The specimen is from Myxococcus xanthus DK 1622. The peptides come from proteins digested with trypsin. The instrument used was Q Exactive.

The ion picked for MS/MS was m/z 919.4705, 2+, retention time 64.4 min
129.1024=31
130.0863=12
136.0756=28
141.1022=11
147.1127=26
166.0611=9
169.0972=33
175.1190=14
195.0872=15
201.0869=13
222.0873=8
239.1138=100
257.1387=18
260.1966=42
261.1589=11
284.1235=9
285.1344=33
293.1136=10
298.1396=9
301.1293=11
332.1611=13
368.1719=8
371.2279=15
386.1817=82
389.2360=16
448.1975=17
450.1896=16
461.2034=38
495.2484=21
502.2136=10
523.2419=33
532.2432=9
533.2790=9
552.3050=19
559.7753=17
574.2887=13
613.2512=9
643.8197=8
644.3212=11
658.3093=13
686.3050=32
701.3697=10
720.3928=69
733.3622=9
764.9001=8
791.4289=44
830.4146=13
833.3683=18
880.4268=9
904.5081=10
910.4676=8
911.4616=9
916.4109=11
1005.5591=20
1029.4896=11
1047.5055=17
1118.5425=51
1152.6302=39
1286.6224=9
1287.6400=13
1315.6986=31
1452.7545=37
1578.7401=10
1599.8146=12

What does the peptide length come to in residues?
Its length is 15 residues.

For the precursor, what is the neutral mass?
1836.926 Da [(m/z − 1.00728) × 2].

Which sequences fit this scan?
1. THFHYFTIAPAYELK (prob. 0.99)

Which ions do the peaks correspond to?
y(1)	147.11
y(2)	260.20
y(3)	389.24
y(4)	552.31
y(6)	720.39
y(7)	791.43
y(8)	904.51
y(9)	1005.56
y(10)	1152.63
y(11)	1315.70
y(12)	1452.75
y(13)	1599.81
b(2)	239.11
b(3)	386.18
b(4)	523.24
b(5)	686.31
b(6)	833.37
b(8)	1047.51
b(9)	1118.54
b(9)(2+)	559.78
b(11)	1286.62
b(11)(2+)	643.82
b(13)	1578.74
y(1)-H2O	129.10
y(1)-NH3	130.09
y(3)-H2O	371.23
b(3)-H2O	368.17
b(7)-H2O	916.41
b(8)-H2O	1029.49
a(4)	495.25
a(5)	658.31
precursor-H2O(2+)	910.47
internal AP-CO	141.10
internal AP	169.10
internal HF-CO	257.14
internal HF	285.13
internal YE	293.11
internal HY	301.13
internal PAY	332.16
internal FHY	448.20
internal PAYE	461.20
internal PAYEL	574.29
Imm-Y	136.08
b(11)(2+)+i	644.32

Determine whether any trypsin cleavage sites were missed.
Missed cleavages: none.

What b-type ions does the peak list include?
b2, b3, b4, b5, b6, b8, b9, b11 and b13.